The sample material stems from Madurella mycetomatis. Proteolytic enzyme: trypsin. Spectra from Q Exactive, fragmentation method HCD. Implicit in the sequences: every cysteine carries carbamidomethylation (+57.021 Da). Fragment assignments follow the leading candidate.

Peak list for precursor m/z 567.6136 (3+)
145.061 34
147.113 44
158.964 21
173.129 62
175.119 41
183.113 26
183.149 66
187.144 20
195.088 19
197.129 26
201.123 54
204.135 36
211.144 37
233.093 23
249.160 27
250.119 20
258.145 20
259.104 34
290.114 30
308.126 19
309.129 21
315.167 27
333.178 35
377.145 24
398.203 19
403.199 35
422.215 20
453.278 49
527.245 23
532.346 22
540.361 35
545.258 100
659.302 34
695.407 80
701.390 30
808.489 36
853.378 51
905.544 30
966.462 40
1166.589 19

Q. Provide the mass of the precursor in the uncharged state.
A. By the relation M = (m/z − 1.00728) × 3, M is 1699.819 Da.

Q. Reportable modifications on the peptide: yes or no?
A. No modifications to list.

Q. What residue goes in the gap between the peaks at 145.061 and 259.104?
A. It works out to 114.043, which fits asparagine (N) (residue mass 114.043).

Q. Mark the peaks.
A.
- y1 +K, 147.113
- y2 +G, 204.135
- y3 +E, 333.178
- y5 +PD, 545.258
- y6 +N, 659.302
- y8 +GH, 853.378
- y9 +I, 966.462
- y11 +TV, 1166.589
- b2 +SG, 145.061
- b3 +N, 259.104
- y3-H2O, 315.167
- y5-H2O, 527.245
- int GHN, 309.129
- int IGHN, 422.215

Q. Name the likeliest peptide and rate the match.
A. SGNYITVIGHNPDEGK (prob. 99%)

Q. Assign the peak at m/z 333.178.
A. The ion y3 gives the peak at m/z 333.178; it corresponds to the last 3 residues (EGK), charge 1+.

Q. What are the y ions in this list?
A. y1, y2, y3, y5, y6, y8, y9 and y11.

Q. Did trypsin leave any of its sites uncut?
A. No.

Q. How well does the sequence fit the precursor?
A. Error +1.4 ppm vs. calculated m/z 567.6128.